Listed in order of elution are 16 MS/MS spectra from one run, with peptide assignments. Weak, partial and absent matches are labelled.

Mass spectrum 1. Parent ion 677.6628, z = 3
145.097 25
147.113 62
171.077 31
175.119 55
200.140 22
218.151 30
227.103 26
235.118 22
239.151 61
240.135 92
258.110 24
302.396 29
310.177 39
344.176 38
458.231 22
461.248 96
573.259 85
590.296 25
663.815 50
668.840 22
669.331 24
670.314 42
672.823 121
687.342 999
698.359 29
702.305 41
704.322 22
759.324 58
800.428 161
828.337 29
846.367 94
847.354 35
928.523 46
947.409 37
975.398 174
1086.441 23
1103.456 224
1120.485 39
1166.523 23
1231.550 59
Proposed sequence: KAT(+27.99)EDEGSEQKIPEATNR
Match confidence: tentative, 55%
Other candidates: (+27.99)-KATEDEGSEQKIPEATNR (speculative, 30%)
Too few site-determining ions to place the modification firmly.
Protein: Antithrombin-III (SERPINC1, P01008)
Peak identities for the first candidate: y_1 = 175.119, y_4 = 461.248, y_5 = 590.296, y_6 = 687.342, y_6++ = 344.176, y_7 = 800.428, y_8 = 928.523, b_2 = 200.140, b_4 = 458.231, b_5 = 573.259, b_6 = 702.305, b_7 = 759.324, b_8 = 846.367, b_9 = 975.398, b_10 = 1103.456, b_11 = 1231.550, b_12++ = 672.823, y_6-H2O = 669.331, y_6-NH3 = 670.314, b_8-H2O = 828.337, b_10-NH3 = 1086.441, b_12-H2O++ = 663.815, internal PE = 227.103, internal EQ = 258.110

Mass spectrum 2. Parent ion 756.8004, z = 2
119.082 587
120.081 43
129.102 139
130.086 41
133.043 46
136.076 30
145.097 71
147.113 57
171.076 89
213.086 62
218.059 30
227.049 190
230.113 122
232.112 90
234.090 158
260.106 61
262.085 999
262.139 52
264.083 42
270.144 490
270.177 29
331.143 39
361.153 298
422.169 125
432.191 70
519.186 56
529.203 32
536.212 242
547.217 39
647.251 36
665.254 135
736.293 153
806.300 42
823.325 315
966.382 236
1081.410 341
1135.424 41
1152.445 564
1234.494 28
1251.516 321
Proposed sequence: TC(+57.02)VADE(+14.02)SAENC(+57.02)DK
Match confidence: good, 90%
Other candidates: none found
Mods: carbamidomethylation on C2, methylation on E6 and carbamidomethylation on C11
Calculated monoisotopic mass: 1511.5868 Da
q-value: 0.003
Protein: Albumin (ALB, P02768)
Peak identities: y_1 = 147.113, y_2 = 262.139, y_3 = 422.169, y_4 = 536.212, y_5 = 665.254, y_6 = 736.293, y_7 = 823.325, y_8 = 966.382, y_9 = 1081.410, y_10 = 1152.445, y_11 = 1251.516, b_2 = 262.085, b_3 = 361.153, b_4 = 432.191, b_5 = 547.217, y_1-H2O = 129.102, y_1-NH3 = 130.086, y_4-NH3 = 519.186, y_5-H2O = 647.251, y_7-NH3 = 806.300, y_10-NH3 = 1135.424, y_11-NH3 = 1234.494, b_5-H2O = 529.203, a_2 = 234.090, internal C(+57.02)V-CO = 232.112, internal C(+57.02)V = 260.106, internal C(+57.02)VA = 331.143, C(cam) immonium = 133.043

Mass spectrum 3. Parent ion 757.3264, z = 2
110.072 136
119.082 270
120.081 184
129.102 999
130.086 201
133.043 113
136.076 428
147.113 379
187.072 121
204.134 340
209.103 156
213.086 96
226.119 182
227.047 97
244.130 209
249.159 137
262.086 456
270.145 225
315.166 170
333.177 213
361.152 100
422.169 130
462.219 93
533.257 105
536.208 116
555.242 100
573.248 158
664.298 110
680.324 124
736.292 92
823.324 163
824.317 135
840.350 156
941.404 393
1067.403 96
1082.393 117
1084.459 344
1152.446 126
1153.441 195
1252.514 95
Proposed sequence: ADDKE(+14.02)TC(+57.02)FAEEGK
Match confidence: good, 90%
Other candidates: none found
Mods: methylation on E5 and carbamidomethylation on C7
Calculated monoisotopic mass: 1512.6402 Da
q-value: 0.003
Protein: Albumin (ALB, P02768)
Peak identities: y_1 = 147.113, y_2 = 204.134, y_3 = 333.177, y_4 = 462.219, y_5 = 533.257, y_6 = 680.324, y_7 = 840.350, y_8 = 941.404, y_9 = 1084.459, y_11++ = 664.298, b_2 = 187.072, b_5 = 573.248, y_1-H2O = 129.102, y_1-NH3 = 130.086, y_3-H2O = 315.166, y_7-NH3 = 823.324, b_5-H2O = 555.242, internal DK = 244.130, internal TC(+57.02) = 262.086, F immonium = 120.081, C(cam) immonium = 133.043

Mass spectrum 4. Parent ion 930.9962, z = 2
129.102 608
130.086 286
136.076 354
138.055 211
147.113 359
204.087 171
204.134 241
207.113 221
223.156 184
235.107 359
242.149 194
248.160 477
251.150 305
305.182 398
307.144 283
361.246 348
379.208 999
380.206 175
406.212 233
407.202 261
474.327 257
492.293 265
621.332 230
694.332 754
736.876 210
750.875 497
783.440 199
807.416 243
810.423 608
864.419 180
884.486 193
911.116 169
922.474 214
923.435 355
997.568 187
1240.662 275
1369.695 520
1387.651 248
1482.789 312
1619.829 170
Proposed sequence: LQHLENELTH(+57.02)DIITK
Match confidence: tentative, 55%
Other candidates: LQHLENELTHD(+57.02)IITK (speculative, 20%)
Too few site-determining ions to place the modification firmly.
Peak identities for the first candidate: y_1 = 147.113, y_2 = 248.160, y_3 = 361.246, y_4 = 474.327, y_6 = 783.440, y_7 = 884.486, y_8 = 997.568, y_10 = 1240.662, y_11 = 1369.695, y_12 = 1482.789, y_13 = 1619.829, y_13++ = 810.423, b_2 = 242.149, b_3 = 379.208, b_4 = 492.293, b_5 = 621.332, b_7 = 864.419, b_11 = 1387.651, b_11++ = 694.332, b_12++ = 750.875, b_13++ = 807.416, y_1-H2O = 129.102, y_1-NH3 = 130.086, parent-NH3++ = 922.474, internal HL-CO = 223.156, internal HL = 251.150

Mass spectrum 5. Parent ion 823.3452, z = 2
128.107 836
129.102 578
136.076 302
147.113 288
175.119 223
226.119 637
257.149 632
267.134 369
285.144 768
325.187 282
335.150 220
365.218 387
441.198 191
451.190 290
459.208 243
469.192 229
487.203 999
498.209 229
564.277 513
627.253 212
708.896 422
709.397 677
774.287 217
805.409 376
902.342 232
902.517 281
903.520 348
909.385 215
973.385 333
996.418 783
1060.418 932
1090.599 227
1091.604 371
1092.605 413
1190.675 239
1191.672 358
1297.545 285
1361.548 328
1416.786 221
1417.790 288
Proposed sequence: (+42.01)-LESDVSAQM(+15.99)EYC(+57.02)R
Match confidence: good, 85%
Other candidates: none found
Mods: acetylation on the N-terminus, oxidation on M9 and carbamidomethylation on C12
Calculated monoisotopic mass: 1644.6760 Da
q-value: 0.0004
Protein: Fibrinogen beta chain (FGB, P02675)
Peak identities: y_1 = 175.119, y_2 = 335.150, y_3 = 498.209, y_4 = 627.253, y_5 = 774.287, y_6 = 902.342, y_7 = 973.385, y_8 = 1060.418, y_11 = 1361.548, b_2 = 285.144, b_4 = 487.203, y_7-CH4SO = 909.385, y_8-CH4SO = 996.418, y_11-CH4SO = 1297.545, b_2-H2O = 267.134, b_4-H2O = 469.192, a_1 = 128.107, a_2 = 257.149, a_4 = 459.208, Y immonium = 136.076

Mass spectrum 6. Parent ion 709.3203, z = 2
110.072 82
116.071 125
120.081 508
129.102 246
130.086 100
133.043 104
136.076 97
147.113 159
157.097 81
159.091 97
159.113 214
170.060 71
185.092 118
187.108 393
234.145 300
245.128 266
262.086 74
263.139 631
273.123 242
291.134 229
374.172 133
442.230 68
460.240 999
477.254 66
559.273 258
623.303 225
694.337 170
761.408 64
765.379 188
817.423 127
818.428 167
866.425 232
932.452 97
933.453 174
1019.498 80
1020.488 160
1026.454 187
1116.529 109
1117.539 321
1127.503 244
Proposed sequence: (+42.01)-TFTC(+57.02)TAAYPESK
Match confidence: good, 85%
Other candidates: none found
Mods: acetylation on the N-terminus and carbamidomethylation on C4
Calculated monoisotopic mass: 1416.6231 Da
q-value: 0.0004
Protein: Immunoglobulin heavy constant alpha 1 (IGHA1, P01876)
Peak identities: y_1 = 147.113, y_2 = 234.145, y_4 = 460.240, y_5 = 623.303, y_6 = 694.337, y_7 = 765.379, y_8 = 866.425, y_9 = 1026.454, y_10 = 1127.503, b_2 = 291.134, y_1-H2O = 129.102, y_1-NH3 = 130.086, y_4-H2O = 442.230, b_2-H2O = 273.123, b_3-H2O = 374.172, a_1 = 116.071, a_2 = 263.139, internal TC(+57.02) = 262.086, F immonium = 120.081, C(cam) immonium = 133.043, Y immonium = 136.076

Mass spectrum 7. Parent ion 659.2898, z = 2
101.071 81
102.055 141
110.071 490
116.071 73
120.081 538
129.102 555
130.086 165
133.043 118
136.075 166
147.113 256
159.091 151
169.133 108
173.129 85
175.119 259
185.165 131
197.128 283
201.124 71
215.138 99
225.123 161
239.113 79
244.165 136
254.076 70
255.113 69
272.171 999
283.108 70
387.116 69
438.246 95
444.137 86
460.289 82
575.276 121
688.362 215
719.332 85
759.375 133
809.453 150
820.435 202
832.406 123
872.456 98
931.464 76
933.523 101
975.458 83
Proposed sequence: (+42.01)-DNDGWLTSDPR
Match confidence: good, 85%
Other candidates: none found
Mods: acetylation on the N-terminus
Calculated monoisotopic mass: 1316.5633 Da
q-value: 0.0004
Protein: Fibrinogen beta chain (FGB, P02675)
Peak identities: y_1 = 175.119, y_2 = 272.171, y_5 = 575.276, y_6 = 688.362, y_8 = 931.464, b_3 = 387.116, b_4 = 444.137, b_2-H2O = 254.076, W immonium = 159.091

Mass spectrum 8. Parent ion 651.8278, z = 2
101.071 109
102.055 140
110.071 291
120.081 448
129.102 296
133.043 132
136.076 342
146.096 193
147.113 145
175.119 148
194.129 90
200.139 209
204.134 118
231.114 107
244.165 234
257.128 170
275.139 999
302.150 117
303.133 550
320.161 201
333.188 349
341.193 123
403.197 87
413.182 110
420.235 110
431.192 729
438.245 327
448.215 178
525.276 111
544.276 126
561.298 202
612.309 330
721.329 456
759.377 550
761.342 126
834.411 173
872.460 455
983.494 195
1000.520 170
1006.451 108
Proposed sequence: (+26.02)-EFQLFSSPHGK
Match confidence: good, 90%
Other candidates: none found
Mods: an acetaldehyde adduct on the N-terminus
Calculated monoisotopic mass: 1301.6404 Da
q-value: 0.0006
Protein: Serotransferrin (TF, P02787)
Peak identities: y_1 = 147.113, y_2 = 204.134, y_3 = 341.193, y_4 = 438.245, y_5 = 525.276, y_6 = 612.309, y_7 = 759.377, y_8 = 872.460, y_9 = 1000.520, b_2 = 303.133, b_3 = 431.192, b_4 = 544.276, y_1-H2O = 129.102, y_4-H2O = 420.235, y_9-NH3 = 983.494, b_3-H2O = 413.182, b_6-NH3 = 761.342, a_2 = 275.139, a_3 = 403.197, Q immonium = 101.071, E immonium = 102.055, H immonium = 110.071, F immonium = 120.081

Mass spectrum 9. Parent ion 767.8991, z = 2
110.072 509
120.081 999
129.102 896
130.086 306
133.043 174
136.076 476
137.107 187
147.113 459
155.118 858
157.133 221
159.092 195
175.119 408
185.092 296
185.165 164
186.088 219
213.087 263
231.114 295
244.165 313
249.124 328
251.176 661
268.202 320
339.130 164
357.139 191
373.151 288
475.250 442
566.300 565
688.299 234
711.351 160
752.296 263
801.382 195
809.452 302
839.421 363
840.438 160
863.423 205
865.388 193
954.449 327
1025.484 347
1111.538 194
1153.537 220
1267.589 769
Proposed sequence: (+26.02)-IKNQADC(+57.02)IPFFR
Match confidence: tentative, 55%
Other candidates: none found
Peak identities: y_1 = 175.119, y_4 = 566.300, y_6 = 839.421, y_7 = 954.449, y_8 = 1025.484, y_9 = 1153.537, y_10 = 1267.589, b_2 = 268.202, b_2-NH3 = 251.176, F immonium = 120.081, C(cam) immonium = 133.043

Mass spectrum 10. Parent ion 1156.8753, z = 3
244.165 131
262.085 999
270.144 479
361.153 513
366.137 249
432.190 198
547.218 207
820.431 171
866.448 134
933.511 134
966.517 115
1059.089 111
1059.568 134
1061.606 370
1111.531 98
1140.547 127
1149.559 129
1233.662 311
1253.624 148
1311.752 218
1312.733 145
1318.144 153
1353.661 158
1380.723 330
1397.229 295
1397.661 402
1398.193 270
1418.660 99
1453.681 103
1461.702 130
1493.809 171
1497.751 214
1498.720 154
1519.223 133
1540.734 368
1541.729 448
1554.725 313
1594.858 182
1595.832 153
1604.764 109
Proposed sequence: TC(+57.02)VADESAENC(+57.02)DK(+57.02)SLHTLFGDKLC(+57.02)TVATLR
Match confidence: fair, 80%
Other candidates: TC(+57.02)VADESAENC(+57.02)D(+57.02)KSLHTLFGDKLC(+57.02)TVATLR (speculative, 5%)
Too few site-determining ions to place the modification firmly.
Protein: Albumin (ALB, P02768)
Peak identities for the first candidate: y_7 = 820.431, y_8 = 933.511, y_9 = 1061.606, y_11 = 1233.662, y_12 = 1380.723, y_13 = 1493.809, y_14 = 1594.858, y_15++ = 866.448, y_17++ = 966.517, y_18++ = 1059.089, y_21++ = 1253.624, y_22++ = 1318.144, y_23++ = 1353.661, y_25++ = 1461.702, y_26++ = 1519.223, y_27++ = 1554.725, b_2 = 262.085, b_3 = 361.153, b_4 = 432.190, b_5 = 547.218

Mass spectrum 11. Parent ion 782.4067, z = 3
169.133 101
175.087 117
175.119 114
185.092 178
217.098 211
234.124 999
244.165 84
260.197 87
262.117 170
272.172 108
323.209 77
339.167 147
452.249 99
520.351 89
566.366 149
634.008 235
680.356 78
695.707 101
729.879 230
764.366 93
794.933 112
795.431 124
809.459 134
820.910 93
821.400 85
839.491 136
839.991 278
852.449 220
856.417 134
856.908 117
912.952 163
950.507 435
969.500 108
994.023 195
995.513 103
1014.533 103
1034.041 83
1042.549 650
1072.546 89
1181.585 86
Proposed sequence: NFPSPVDAAFRQGHN(+0.98)SVFLIK
Match confidence: fair, 65%
Other candidates: NFPSPVDAAFRQ(+0.98)GHNSVFLIK (speculative, 20%)
Too few site-determining ions to place the modification firmly.
Protein: Hemopexin (HPX, P02790)
Peak identities for the first candidate: y_2 = 260.197, y_4 = 520.351, y_14++ = 794.933, y_15++ = 852.449, y_17++ = 950.507, y_18++ = 994.023, y_19++ = 1042.549, b_2 = 262.117, y_19-NH3++ = 1034.041, a_2 = 234.124, internal PS = 185.092, y_14++ isotope = 795.431

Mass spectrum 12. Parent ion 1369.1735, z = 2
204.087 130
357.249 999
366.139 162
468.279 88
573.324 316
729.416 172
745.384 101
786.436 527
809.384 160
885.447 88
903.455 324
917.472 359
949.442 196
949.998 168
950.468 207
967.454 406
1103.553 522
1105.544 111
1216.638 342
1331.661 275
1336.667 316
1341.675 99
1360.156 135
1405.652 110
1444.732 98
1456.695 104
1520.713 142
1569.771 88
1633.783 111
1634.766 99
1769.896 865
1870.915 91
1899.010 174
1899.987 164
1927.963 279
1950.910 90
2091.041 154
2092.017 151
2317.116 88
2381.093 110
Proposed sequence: KLM(+15.99)EQYGTPNNIDIWMGGVSEPLK at M+1
Match confidence: firm, 99%
Other candidates: none found
Mods: oxidation on M3
Calculated monoisotopic mass: 2735.3299 Da
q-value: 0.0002
Protein: Myeloperoxidase (MPO, P05164)
Peak identities: y_3 = 357.249, y_5 = 573.324, y_7 = 729.416, y_8 = 786.436, y_9 = 917.472, y_10 = 1103.553, y_11 = 1216.638, y_12 = 1331.661, y_13 = 1444.732, y_16 = 1769.896, y_16++ = 885.447, y_17 = 1870.915, y_18 = 1927.963, y_19 = 2091.041, b_6 = 809.384, b_8 = 967.454, b_13 = 1520.713, b_14 = 1633.783, b_16 = 1950.910, y_4-H2O = 468.279, b_6-CH4SO = 745.384, b_8-CH4SO = 903.455, b_8-H2O = 949.442, b_12-CH4SO = 1341.675, parent-CH4SO++ = 1336.667, parent-NH3++ = 1360.156

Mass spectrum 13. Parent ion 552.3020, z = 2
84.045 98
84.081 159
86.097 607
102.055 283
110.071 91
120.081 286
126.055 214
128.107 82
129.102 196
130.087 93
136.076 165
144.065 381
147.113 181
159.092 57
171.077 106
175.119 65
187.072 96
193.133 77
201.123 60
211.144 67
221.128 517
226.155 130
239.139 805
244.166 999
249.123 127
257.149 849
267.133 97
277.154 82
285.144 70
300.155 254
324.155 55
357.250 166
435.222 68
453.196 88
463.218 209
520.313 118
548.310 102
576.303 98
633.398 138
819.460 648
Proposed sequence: (+42.01)-EIGELYLPK
Match confidence: tentative, 55%
Other candidates: none found
Peak identities: y_1 = 147.113, y_2 = 244.166, y_3 = 357.250, y_4 = 520.313, y_5 = 633.398, y_7 = 819.460, b_2 = 285.144, y_1-H2O = 129.102, y_1-NH3 = 130.087, y_2-H2O = 226.155, b_2-H2O = 267.133, b_3-H2O = 324.155, b_4-H2O = 453.196, a_1 = 144.065, a_2 = 257.149, internal GE = 187.072, internal LP = 211.144, internal LY = 277.154, internal IGE = 300.155, internal GELY = 463.218, E-H2O immonium = 84.045, K-NH3 immonium = 84.081, L/I immonium = 86.097, E immonium = 102.055, Y immonium = 136.076

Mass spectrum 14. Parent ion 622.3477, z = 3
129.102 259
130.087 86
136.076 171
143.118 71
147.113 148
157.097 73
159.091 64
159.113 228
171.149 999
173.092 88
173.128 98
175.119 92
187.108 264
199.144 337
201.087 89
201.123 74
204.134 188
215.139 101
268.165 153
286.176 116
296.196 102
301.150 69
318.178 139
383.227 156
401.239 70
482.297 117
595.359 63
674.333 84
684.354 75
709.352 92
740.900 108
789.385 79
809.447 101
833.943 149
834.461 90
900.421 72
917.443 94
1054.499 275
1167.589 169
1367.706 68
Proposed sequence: VVSVLTVLHQD(+57.02)WLNGK
Match confidence: fair, 70%
Other candidates: none found
Peak identities: y_1 = 147.113, y_2 = 204.134, y_3 = 318.178, y_6 = 789.385, y_7 = 917.443, y_8 = 1054.499, y_9 = 1167.589, y_11 = 1367.706, y_11++ = 684.354, y_12++ = 740.900, y_14++ = 833.943, b_2 = 199.144, b_3 = 286.176, y_1-H2O = 129.102, y_1-NH3 = 130.087, y_2-NH3 = 187.108, y_3-NH3 = 301.150, y_7-NH3 = 900.421, b_3-H2O = 268.165, a_2 = 171.149, internal TV-CO = 173.128, internal TV = 201.123, internal LT = 215.139, internal SVLT = 401.239, W immonium = 159.091

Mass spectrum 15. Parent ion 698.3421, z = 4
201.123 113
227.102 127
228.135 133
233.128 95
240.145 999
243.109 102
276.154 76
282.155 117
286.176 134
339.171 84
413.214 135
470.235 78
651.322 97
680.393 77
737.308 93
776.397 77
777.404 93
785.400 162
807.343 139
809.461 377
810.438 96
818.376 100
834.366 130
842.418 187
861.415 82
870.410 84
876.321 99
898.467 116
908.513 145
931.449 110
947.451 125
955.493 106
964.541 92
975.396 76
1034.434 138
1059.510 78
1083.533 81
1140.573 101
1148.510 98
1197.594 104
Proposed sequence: none found

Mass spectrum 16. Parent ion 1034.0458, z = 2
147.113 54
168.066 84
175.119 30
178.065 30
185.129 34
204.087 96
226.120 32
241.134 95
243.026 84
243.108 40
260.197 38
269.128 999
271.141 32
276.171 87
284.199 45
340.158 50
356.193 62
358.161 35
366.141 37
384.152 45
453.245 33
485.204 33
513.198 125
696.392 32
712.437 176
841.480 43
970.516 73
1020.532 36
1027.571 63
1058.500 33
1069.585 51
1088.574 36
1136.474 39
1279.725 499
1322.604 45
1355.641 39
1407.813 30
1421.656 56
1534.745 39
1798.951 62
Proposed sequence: no confident match

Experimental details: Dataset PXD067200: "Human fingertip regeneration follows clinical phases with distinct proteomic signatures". In terms of species, the sample is from Homo sapiens. Human fingertip amputations were treated with a silicone finger cap with a reservoir from which wound fluid was collected at regular intervals during regeneration. Wound fluid proteomes were profiled by gel-based LC-MS/MS to characterize four clinically defined regeneration phases (coagulation, hypergranulation, proliferation, epithelialization). Each wound fluid sample was separated on a gel and cut into several regions that were measured separately. Recorded for this sample: material: wound fluid; clinical group: fingertip amputation wound; treatment: silicone finger cap. Proteins were proteolysed with trypsin. The instrument was Q Exactive HF.